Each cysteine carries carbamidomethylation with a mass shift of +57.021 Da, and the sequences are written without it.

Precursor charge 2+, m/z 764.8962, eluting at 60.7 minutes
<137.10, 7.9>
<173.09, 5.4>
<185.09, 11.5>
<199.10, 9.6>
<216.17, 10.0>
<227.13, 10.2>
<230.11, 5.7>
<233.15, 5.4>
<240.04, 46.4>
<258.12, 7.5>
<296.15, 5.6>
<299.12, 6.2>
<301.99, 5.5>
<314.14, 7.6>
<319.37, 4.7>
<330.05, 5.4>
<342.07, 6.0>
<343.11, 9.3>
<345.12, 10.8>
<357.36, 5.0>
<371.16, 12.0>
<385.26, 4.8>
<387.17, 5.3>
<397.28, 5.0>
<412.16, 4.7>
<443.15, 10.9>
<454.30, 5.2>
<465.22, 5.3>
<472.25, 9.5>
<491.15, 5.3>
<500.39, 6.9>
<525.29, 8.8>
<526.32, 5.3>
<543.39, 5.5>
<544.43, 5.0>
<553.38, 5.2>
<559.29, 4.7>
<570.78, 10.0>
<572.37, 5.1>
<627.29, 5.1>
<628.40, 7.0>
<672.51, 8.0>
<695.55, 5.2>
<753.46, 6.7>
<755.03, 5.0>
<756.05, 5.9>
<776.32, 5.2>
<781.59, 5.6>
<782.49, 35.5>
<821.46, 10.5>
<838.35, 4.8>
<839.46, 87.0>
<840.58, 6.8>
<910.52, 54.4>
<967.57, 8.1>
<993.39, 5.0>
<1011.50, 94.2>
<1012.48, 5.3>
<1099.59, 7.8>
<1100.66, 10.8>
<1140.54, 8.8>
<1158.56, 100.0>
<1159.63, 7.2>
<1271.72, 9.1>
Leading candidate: GSLLFTAGPLEEER(+10.01), probability 99%
Modified residues: a heavy SILAC label on R14
Elemental formula: C61[13C]6H107N13[15N]4O23
Calculated monoisotopic mass: 1527.7808 Da
Error: -2.0 ppm
Explained intensity: 70%
Bond coverage: 10 of 13
Protein match: Biliverdin reductase A (BLVRA, P53004)
Location: 148-161
Precursor neutral mass: 1527.778 Da
Order taken from the database: G1-L3, P9-L10
Matched peaks: y1 at 185.09; y2 at 314.14; y3 at 443.15; y4 at 572.37; y6 at 782.49; y7 at 839.46; y8 at 910.52; y9 at 1011.50; y10 at 1158.56; y11 at 1271.72; b3 at 258.12; b4 at 371.16; y2-H2O at 296.15; y7-H2O at 821.46; y9-H2O at 993.39; y10-H2O at 1140.54; y10-H2O²⁺ at 570.78; b3-H2O at 240.04; b5-H2O at 500.39; b7-H2O at 672.51; a3 at 230.11; a4 at 343.11; precursor-H2O²⁺ at 756.05; y7 iso1 at 840.58; y9 iso1 at 1012.48; y10 iso1 at 1159.63

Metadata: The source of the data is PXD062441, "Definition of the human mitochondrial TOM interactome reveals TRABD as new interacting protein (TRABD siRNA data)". Organism(s): Homo sapiens. Experimental condition: strain: HEK293 Flp-In T-REx; material: whole cell lysate; medium: SILAC DMEM high glucose with 10% dialyzed FBS; time: 72 h after siRNA transfection; silac mix: TRABD siRNA versus non-targeting siRNA. enzyme=trypsin. Instrument: Orbitrap Ascend; fragmentation: HCD. MS2 resolution: low (0.5 m/z tolerance).